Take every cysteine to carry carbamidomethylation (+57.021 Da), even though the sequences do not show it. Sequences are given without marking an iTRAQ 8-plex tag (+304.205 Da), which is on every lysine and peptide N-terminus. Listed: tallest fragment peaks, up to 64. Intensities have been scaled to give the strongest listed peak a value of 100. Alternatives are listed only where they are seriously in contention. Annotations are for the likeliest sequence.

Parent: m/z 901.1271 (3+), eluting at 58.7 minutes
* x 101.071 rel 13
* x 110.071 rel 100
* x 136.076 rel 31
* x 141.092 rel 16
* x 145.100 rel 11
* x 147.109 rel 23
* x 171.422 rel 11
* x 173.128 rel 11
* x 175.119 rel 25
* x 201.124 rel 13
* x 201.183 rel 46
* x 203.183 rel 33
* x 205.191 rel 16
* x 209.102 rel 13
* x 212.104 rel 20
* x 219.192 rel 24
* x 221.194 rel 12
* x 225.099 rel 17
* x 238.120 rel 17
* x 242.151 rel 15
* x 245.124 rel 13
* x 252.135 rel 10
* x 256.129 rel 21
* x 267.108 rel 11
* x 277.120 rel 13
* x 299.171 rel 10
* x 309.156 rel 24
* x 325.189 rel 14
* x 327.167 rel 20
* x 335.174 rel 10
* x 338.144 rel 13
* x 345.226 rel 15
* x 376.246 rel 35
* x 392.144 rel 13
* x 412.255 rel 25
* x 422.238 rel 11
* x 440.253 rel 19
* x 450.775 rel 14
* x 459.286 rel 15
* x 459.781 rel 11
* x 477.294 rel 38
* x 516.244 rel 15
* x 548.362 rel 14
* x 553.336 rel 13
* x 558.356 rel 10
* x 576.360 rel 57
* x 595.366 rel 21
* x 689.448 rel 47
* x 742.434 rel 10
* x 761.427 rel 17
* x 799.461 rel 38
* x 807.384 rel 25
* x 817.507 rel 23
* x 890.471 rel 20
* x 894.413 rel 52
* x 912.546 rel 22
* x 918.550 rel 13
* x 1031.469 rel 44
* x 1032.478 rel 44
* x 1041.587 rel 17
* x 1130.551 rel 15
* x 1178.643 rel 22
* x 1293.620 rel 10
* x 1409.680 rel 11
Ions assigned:
immonium Q: 101.07
immonium H: 110.07
immonium Y: 136.08
internal TV-CO: 173.13
y1: 175.12
internal TV: 201.12
internal HS: 225.10
internal LQ: 242.15
y2-NH3: 245.12
internal FE: 277.12
b1: 376.25
internal FED: 392.14
b2-H2O: 459.29
b2: 477.29
y9++: 516.24
a3: 548.36
b3-H2O: 558.36
b3: 576.36
b4: 689.45
y7: 807.38
b5: 817.51
y8: 894.41
b6: 918.55
y9: 1031.47
y9 isotope: 1032.48
y10: 1130.55
y11: 1293.62
Proposed sequence: ATVLQTVFEDYVHSSEETVSR 99%
Mods: only the fixed ones
Formula: C111[13C]7H185N30[15N]O41
Monoisotopic mass: 2700.3549 Da
Precursor mass error: +1.7 ppm
Intensity explained: 52%
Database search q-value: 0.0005
Order not shown by the fragments: V7-D10, S15-S20

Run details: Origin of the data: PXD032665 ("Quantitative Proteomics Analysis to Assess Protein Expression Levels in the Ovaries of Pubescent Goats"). The sample was sourced from Capra hircus. The sample: strain: Anhui white goat; material: ovary; itraq mix: prepubertal and pubertal ovaries. Proteins were cut into peptides with trypsin. Acquisition was done on Q Exactive HF.